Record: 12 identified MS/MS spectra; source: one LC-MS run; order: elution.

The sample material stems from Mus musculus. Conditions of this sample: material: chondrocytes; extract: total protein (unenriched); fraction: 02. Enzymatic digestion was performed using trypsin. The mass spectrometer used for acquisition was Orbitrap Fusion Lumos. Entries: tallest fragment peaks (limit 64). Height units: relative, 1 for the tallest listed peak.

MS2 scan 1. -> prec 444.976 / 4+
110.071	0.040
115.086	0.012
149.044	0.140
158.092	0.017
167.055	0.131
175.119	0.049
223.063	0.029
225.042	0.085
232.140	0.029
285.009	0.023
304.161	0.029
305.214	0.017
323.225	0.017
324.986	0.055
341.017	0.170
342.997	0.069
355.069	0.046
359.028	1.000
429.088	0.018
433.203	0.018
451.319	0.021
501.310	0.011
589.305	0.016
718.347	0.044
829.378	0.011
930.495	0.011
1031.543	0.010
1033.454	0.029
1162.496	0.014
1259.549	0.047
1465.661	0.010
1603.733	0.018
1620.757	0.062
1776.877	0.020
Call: (tmtpro)-GRPEGEEEREER
Estimated confidence: 90%
Chemical formula: C65[13C]7H118N22[15N]2O28; Bonds covered: 9 of 11; Protein's organism: Mus musculus
Fragment matches:
m/z 175.119: y1
m/z 304.161: y2
m/z 433.203: y3
m/z 589.305: y4
m/z 718.347: y5
m/z 1033.454: y8
m/z 1162.496: y9
m/z 1259.549: y10
m/z 930.495: b6
m/z 158.092: y1-NH3
m/z 829.378: y6-H2O
m/z 501.310: b2-NH3
m/z 1776.877: parent
m/z 305.214: intact tag

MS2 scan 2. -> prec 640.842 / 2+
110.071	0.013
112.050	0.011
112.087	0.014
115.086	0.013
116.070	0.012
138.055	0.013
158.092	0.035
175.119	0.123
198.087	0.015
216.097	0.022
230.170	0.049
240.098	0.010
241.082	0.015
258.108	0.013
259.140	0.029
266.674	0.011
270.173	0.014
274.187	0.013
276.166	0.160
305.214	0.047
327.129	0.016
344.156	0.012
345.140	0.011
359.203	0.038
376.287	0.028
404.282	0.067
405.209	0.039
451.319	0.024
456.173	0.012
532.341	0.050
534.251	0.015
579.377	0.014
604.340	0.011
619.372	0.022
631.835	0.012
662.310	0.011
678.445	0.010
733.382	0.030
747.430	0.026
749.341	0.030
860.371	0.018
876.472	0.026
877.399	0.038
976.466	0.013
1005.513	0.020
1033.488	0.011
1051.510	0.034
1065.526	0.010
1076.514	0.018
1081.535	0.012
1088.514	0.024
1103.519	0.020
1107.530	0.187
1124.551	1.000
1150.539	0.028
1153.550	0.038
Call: (tmtpro)-VQSQEETR
Estimated confidence: 99%
Chemical formula: C46[13C]7H90N14[15N]2O20; Bonds covered: 7 of 7; Protein's organism: Mus musculus
Fragment matches:
m/z 175.119: y1
m/z 276.166: y2
m/z 405.209: y3
m/z 534.251: y4
m/z 662.310: y5
m/z 749.341: y6
m/z 877.399: y7
m/z 404.282: b1
m/z 532.341: b2
m/z 619.372: b3
m/z 747.430: b4
m/z 876.472: b5
m/z 1005.513: b6
m/z 158.092: y1-NH3
m/z 259.140: y2-NH3
m/z 860.371: y7-NH3
m/z 376.287: a1
m/z 631.835: parent-H2O²⁺
m/z 327.129: internal SQE-H2O
m/z 344.156: internal QSQ
m/z 345.140: internal SQE
m/z 112.087: imm R-NH3
m/z 305.214: intact tag

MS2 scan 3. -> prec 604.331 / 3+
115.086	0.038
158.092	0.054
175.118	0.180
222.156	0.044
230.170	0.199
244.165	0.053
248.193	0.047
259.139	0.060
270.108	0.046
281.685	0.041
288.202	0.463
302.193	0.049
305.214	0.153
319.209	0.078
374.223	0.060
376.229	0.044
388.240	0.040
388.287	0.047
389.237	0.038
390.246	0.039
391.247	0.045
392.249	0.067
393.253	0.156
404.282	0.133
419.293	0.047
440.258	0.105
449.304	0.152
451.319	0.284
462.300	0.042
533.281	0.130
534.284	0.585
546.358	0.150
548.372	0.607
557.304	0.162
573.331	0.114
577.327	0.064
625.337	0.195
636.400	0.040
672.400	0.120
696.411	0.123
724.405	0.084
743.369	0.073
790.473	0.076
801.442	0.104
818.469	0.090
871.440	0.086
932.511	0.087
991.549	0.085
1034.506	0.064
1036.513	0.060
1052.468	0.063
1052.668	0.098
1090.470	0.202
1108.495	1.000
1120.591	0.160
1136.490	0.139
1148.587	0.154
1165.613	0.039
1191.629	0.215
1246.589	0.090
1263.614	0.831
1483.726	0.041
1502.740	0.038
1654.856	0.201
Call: (tmtpro)-REVENSEDPK(tmtpro)
Estimated confidence: 99%
Chemical formula: C64[13C]14H129N17[15N]4O27; Bonds covered: 5 of 9; Protein's organism: Mus musculus
Fragment matches:
m/z 451.319: y1
m/z 548.372: y2
m/z 818.469: b4
m/z 932.511: b5
m/z 1148.587: b7
m/z 1263.614: b8
m/z 573.331: b2-NH3
m/z 672.400: b3-NH3
m/z 801.442: b4-NH3
m/z 1246.589: b8-NH3
m/z 790.473: a4
m/z 1120.591: a7
m/z 305.214: intact tag

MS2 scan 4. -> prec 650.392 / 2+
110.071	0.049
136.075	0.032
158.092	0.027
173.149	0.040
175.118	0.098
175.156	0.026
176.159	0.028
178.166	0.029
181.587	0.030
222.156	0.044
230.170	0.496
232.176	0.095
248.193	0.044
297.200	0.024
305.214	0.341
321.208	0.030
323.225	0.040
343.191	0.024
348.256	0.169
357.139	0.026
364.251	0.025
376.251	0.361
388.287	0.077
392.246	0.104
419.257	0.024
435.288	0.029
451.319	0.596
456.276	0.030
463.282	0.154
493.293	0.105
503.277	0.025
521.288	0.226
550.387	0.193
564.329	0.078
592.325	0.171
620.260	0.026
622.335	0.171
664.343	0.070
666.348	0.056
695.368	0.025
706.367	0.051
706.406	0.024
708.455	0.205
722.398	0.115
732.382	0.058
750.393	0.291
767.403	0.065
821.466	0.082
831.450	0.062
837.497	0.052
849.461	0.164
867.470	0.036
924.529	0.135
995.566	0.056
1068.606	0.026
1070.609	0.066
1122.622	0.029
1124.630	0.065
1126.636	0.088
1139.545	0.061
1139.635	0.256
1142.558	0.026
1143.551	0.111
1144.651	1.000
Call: (tmtpro)-ASEGTVK(tmtpro)
Estimated confidence: 95%
Chemical formula: C44[13C]14H100N10[15N]4O18; Bonds covered: 5 of 6; Protein's organism: Mus musculus
Fragment matches:
m/z 451.319: y1
m/z 550.387: y2
m/z 708.455: y4
m/z 837.497: y5
m/z 419.257: y5²⁺
m/z 924.529: y6
m/z 376.251: b1
m/z 463.282: b2
m/z 592.325: b3
m/z 750.393: b5
m/z 849.461: b6
m/z 732.382: b5-H2O
m/z 831.450: b6-H2O
m/z 348.256: a1
m/z 435.288: a2
m/z 564.329: a3
m/z 722.398: a5
m/z 821.466: a6
m/z 305.214: intact tag

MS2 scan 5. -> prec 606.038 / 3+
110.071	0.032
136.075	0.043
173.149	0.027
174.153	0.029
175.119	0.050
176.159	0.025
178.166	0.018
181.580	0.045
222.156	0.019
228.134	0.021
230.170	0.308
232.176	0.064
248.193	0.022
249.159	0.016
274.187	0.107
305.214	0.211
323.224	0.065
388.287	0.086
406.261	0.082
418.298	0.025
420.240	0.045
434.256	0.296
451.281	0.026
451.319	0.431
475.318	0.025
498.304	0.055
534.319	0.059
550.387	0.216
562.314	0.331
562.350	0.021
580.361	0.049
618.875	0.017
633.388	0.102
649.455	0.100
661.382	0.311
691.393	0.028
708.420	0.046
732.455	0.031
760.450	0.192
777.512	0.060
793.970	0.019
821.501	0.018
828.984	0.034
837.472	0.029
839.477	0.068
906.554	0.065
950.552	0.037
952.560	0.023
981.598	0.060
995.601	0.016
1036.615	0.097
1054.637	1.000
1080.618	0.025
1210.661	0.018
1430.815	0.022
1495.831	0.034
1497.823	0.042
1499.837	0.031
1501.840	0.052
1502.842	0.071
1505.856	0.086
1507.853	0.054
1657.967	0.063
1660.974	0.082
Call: (tmtpro)-EK(tmtpro)EIQEK(tmtpro)
Estimated confidence: 95%
Chemical formula: C62[13C]21H141N13[15N]6O24; Bonds covered: 6 of 6
Fragment matches:
m/z 451.319: y1
m/z 580.361: y2
m/z 708.420: y3
m/z 821.501: y4
m/z 950.552: y5
m/z 434.256: b1
m/z 995.601: b3
m/z 498.304: b3²⁺
m/z 618.875: b5²⁺
m/z 562.350: y2-H2O
m/z 691.393: y3-NH3
m/z 406.261: a1
m/z 305.214: intact tag

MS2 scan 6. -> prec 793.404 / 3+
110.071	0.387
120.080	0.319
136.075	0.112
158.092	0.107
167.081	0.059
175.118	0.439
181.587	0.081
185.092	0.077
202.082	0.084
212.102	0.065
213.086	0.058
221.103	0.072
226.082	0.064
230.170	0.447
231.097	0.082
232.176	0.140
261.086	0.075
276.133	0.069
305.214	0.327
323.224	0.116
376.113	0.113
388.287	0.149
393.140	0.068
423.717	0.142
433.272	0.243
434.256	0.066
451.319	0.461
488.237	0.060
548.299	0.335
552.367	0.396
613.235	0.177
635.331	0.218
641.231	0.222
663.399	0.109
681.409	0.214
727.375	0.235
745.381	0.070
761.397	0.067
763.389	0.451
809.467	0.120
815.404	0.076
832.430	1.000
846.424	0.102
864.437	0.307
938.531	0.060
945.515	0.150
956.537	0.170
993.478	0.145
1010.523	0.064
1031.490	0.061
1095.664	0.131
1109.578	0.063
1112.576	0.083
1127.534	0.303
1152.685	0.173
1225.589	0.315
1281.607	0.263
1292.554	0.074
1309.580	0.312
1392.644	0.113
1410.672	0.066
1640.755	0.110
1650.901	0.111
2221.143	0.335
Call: (tmtpro)-QDSQTENSDIFQETK(tmtpro)
Estimated confidence: 99%
Chemical formula: C88[13C]14H162N22[15N]4O38; Bonds covered: 12 of 14; Protein's organism: Mus musculus
Fragment matches:
m/z 451.319: y1
m/z 552.367: y2
m/z 681.409: y3
m/z 809.467: y4
m/z 956.537: y5
m/z 433.272: b1
m/z 548.299: b2
m/z 635.331: b3
m/z 763.389: b4
m/z 864.437: b5
m/z 993.478: b6
m/z 1309.580: b9
m/z 663.399: y3-H2O
m/z 938.531: y5-H2O
m/z 745.381: b4-H2O
m/z 846.424: b5-H2O
m/z 1292.554: b9-NH3
m/z 120.080: imm F
m/z 305.214: intact tag
Likely interfering peptide: (tmtpro)-K(tmtpro)TEQGPPSSEYIFER (3+, m/z 792.76): y1 175.118, y5 727.375, b4 1095.664, y9 1127.534, b5 1152.685, y11 1281.607

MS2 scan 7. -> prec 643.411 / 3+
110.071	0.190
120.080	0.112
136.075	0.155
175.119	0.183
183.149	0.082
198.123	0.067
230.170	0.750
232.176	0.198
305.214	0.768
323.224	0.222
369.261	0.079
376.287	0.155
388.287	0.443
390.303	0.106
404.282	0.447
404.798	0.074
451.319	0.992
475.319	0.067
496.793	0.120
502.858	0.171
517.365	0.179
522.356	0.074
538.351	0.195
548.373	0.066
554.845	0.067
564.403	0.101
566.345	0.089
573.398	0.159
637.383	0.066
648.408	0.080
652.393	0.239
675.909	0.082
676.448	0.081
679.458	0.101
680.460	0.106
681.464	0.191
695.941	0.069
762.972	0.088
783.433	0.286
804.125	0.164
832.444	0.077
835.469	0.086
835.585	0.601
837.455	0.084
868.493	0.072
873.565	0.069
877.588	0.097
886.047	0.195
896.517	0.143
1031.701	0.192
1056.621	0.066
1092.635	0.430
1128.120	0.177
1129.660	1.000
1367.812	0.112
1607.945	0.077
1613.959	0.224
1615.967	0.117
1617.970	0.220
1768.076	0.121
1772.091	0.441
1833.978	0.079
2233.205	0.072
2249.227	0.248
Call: (tmtpro)-VK(tmtpro)PVLMNSK(tmtpro)
Estimated confidence: 99%
Chemical formula: C69[13C]21H157N15[15N]6O21S; Bonds covered: 7 of 8; Protein's organism: Mus musculus
Fragment matches:
m/z 451.319: y1
m/z 538.351: y2
m/z 652.393: y3
m/z 783.433: y4
m/z 896.517: y5
m/z 1092.635: y7
m/z 762.972: y8²⁺
m/z 404.282: b1
m/z 573.398: b5²⁺
m/z 695.941: b7²⁺
m/z 376.287: a1
m/z 305.214: intact tag

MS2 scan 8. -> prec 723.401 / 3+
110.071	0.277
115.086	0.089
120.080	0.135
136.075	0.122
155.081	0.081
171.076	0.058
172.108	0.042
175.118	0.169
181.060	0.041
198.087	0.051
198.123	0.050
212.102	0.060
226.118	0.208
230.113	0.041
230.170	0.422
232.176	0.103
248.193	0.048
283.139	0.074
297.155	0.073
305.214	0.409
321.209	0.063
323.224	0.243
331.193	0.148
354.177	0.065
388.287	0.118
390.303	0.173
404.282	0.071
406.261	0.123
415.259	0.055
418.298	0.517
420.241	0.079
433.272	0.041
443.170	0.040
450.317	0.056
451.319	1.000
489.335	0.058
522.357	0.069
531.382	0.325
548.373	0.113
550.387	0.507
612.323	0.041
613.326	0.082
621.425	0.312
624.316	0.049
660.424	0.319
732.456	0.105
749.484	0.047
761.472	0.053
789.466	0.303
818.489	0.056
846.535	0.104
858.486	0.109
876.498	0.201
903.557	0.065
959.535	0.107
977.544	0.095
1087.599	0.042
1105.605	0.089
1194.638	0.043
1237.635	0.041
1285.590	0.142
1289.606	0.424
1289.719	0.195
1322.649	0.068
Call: (tmtpro)-IIEESTQC(cam)GPQAVK(tmtpro)
Estimated confidence: 99%
Chemical formula: C81[13C]14H160N20[15N]4O30S; Bonds covered: 13 of 13; Protein's organism: Mus musculus
Fragment matches:
m/z 451.319: y1
m/z 550.387: y2
m/z 621.425: y3
m/z 749.484: y4
m/z 846.535: y5
m/z 903.557: y6
m/z 418.298: b1
m/z 531.382: b2
m/z 660.424: b3
m/z 789.466: b4
m/z 876.498: b5
m/z 977.544: b6
m/z 1105.605: b7
m/z 1322.649: b9
m/z 732.456: y4-NH3
m/z 415.259: y5-NH3²⁺
m/z 858.486: b5-H2O
m/z 959.535: b6-H2O
m/z 1087.599: b7-H2O
m/z 390.303: a1
m/z 761.472: a4
m/z 155.081: internal GP
m/z 198.123: internal PQ-CO
m/z 212.102: internal TQ-H2O
m/z 226.118: internal PQ
m/z 230.113: internal TQ
m/z 283.139: internal GPQ
m/z 297.155: internal PQA
m/z 354.177: internal GPQA
m/z 443.170: internal QC(cam)GP
m/z 305.214: intact tag

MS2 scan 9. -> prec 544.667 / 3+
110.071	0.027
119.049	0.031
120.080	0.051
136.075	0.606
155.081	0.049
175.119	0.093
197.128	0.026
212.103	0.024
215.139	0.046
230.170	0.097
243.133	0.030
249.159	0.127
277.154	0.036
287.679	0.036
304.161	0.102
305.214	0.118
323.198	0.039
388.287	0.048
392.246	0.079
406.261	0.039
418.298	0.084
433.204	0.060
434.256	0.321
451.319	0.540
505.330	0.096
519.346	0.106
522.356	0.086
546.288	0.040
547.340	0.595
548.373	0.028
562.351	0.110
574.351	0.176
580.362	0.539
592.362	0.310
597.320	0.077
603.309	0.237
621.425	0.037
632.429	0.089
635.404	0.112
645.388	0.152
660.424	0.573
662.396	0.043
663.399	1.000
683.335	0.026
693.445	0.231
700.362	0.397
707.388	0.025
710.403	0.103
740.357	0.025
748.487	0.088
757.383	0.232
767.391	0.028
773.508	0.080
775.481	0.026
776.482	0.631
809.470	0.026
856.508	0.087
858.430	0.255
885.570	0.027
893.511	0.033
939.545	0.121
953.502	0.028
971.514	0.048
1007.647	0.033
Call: (tmtpro)-SLSAIYLEK(tmtpro)
Estimated confidence: 99%
Chemical formula: C63[13C]14H128N12[15N]4O21; Bonds covered: 8 of 8; Protein's organism: Mus musculus
Fragment matches:
m/z 451.319: y1
m/z 580.362: y2
m/z 693.445: y3
m/z 856.508: y4
m/z 392.246: b1
m/z 505.330: b2
m/z 592.362: b3
m/z 663.399: b4
m/z 776.482: b5
m/z 939.545: b6
m/z 562.351: y2-H2O
m/z 574.351: b3-H2O
m/z 645.388: b4-H2O
m/z 635.404: a4
m/z 748.487: a5
m/z 215.139: internal LE-CO
m/z 243.133: internal LE
m/z 249.159: internal IY-CO
m/z 277.154: internal IY
m/z 136.075: imm Y
m/z 305.214: intact tag
Likely interfering peptide: (tmtpro)-ELLLTGPGLEER (3+, m/z 544.32): y1 175.119, y2 304.161, y3 433.204, y4 546.288, b2 547.340, y5 603.309, b3 660.424, y6 700.362, y7 757.383, b4 773.508, y8 858.430, y9 971.514

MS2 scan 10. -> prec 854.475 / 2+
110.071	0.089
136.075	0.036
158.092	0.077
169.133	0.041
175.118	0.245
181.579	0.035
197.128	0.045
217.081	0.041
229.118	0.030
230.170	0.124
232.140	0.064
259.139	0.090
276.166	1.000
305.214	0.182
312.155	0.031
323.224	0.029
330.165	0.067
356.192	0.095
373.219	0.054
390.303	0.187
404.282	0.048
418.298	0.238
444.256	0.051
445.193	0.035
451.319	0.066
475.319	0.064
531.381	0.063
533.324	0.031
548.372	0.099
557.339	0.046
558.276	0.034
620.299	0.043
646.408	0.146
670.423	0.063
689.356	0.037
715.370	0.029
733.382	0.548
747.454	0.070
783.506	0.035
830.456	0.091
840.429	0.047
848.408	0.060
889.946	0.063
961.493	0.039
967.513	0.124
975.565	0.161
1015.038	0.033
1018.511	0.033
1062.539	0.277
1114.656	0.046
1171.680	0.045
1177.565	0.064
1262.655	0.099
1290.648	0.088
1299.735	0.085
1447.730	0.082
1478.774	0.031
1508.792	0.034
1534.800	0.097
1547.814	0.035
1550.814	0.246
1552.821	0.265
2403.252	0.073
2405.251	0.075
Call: (tmtpro)-IIDTLDIGATDTR
Estimated confidence: 99%
Chemical formula: C67[13C]7H127N17[15N]2O26; Bonds covered: 9 of 12; Protein's organism: Mus musculus
Fragment matches:
m/z 175.118: y1
m/z 276.166: y2
m/z 620.299: y6
m/z 733.382: y7
m/z 848.408: y8
m/z 961.493: y9
m/z 1062.539: y10
m/z 1177.565: y11
m/z 1290.648: y12
m/z 418.298: b1
m/z 531.381: b2
m/z 646.408: b3
m/z 747.454: b4
m/z 975.565: b6
m/z 158.092: y1-NH3
m/z 259.139: y2-NH3
m/z 715.370: y7-H2O
m/z 1299.735: b10-H2O
m/z 390.303: a1
m/z 217.081: internal DT
m/z 229.118: internal ID
m/z 312.155: internal IDT-H2O
m/z 330.165: internal IDT
m/z 445.193: internal DTLD
m/z 305.214: intact tag

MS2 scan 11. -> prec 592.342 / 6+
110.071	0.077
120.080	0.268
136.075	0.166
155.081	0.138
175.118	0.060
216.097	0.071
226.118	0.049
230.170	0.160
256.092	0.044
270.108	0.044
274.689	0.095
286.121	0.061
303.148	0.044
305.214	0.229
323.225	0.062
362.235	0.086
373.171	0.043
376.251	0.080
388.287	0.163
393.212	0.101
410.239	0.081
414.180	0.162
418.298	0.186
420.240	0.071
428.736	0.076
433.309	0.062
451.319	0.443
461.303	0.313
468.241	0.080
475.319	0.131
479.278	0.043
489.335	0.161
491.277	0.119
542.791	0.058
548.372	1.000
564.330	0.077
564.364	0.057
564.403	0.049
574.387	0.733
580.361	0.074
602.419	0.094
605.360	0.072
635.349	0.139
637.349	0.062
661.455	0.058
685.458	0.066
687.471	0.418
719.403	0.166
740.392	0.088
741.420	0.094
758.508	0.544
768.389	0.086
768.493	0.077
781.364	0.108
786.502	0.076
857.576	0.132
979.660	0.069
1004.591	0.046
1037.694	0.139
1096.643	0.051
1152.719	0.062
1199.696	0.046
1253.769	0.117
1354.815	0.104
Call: (tmtpro)-GVLIAVLDTGVDPGAPGMQVTTDGK(tmtpro)PK(tmtpro)
Estimated confidence: 90%
Chemical formula: C139[13C]21H269N33[15N]6O47S; Bonds covered: 12 of 26
Fragment matches:
m/z 451.319: y1
m/z 548.372: y2
m/z 274.689: y2²⁺
m/z 1037.694: y4
m/z 1152.719: y5
m/z 1253.769: y6
m/z 1354.815: y7
m/z 362.235: b1
m/z 461.303: b2
m/z 574.387: b3
m/z 687.471: b4
m/z 758.508: b5
m/z 857.576: b6
m/z 433.309: a2
m/z 155.081: internal PG
m/z 226.118: internal PGA
m/z 270.108: internal DPG
m/z 286.121: internal PGM
m/z 373.171: internal DTGV
m/z 414.180: internal PGMQ
m/z 605.360: internal DGK(tmtpro)
m/z 305.214: intact tag

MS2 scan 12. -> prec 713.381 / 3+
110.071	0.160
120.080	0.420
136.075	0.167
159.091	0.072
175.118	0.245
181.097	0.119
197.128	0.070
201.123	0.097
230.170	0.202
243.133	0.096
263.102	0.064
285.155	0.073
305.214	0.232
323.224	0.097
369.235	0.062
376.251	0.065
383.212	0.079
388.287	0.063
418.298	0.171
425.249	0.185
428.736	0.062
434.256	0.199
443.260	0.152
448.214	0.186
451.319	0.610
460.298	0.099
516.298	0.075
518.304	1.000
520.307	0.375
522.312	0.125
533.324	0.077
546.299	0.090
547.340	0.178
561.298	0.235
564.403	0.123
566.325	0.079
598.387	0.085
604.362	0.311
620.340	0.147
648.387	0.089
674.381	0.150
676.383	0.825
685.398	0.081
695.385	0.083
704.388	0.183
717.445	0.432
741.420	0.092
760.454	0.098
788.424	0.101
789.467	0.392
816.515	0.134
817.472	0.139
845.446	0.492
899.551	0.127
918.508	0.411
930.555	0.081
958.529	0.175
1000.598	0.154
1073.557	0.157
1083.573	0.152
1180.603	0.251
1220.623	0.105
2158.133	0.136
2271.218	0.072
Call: (tmtpro)-ELELEFDLGNLLASDR
Estimated confidence: 99%
Chemical formula: C88[13C]7H153N21[15N]2O32; Bonds covered: 13 of 15; Protein's organism: Mus musculus
Fragment matches:
m/z 175.118: y1
m/z 448.214: y4
m/z 561.298: y5
m/z 674.381: y6
m/z 788.424: y7
m/z 845.446: y8
m/z 958.529: y9
m/z 1073.557: y10
m/z 1220.623: y11
m/z 434.256: b1
m/z 547.340: b2
m/z 676.383: b3
m/z 789.467: b4
m/z 918.508: b5
m/z 1180.603: b7
m/z 648.387: a3
m/z 285.155: internal LGN
m/z 120.080: imm F
m/z 305.214: intact tag